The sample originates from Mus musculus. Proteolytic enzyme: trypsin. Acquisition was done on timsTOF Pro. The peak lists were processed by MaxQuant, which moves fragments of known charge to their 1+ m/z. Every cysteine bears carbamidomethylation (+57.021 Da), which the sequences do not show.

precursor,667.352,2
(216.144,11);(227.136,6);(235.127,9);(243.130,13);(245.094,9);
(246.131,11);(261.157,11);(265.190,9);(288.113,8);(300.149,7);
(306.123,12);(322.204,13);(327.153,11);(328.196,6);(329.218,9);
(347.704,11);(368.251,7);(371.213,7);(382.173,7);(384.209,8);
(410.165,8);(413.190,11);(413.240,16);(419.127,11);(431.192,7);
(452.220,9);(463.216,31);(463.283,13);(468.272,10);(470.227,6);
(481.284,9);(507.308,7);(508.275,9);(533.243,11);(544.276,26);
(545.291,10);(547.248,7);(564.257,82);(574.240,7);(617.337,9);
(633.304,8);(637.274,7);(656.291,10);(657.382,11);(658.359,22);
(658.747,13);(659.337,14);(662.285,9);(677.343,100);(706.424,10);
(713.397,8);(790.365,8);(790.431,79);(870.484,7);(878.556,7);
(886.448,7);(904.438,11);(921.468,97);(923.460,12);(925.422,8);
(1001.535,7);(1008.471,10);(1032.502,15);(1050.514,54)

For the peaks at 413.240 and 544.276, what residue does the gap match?
The gap equals 131.036 and corresponds to methionine (M), which has a residue mass of 131.040.

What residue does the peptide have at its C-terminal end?
The residue is lysine (K).

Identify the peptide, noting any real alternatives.
GIIEMLLTSDNK
Reliability: 0.99
Competing matches: none close

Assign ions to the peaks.
261.16 → y2
413.24 → b4
463.22 → y4
544.28 → b5
564.26 → y5
658.36 → prec-18^2+
659.34 → y6-18
677.34 → y6
790.43 → y7
904.44 → y8-17
921.47 → y8
1032.50 → y9-18
1050.51 → y9

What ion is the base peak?
m/z 677.343: y6, the last 6 residues (LTSDNK), charge 1+.

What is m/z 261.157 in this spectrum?
The ion observed at m/z 261.157 is y2. It represents the last 2 residues (NK), charge 1+.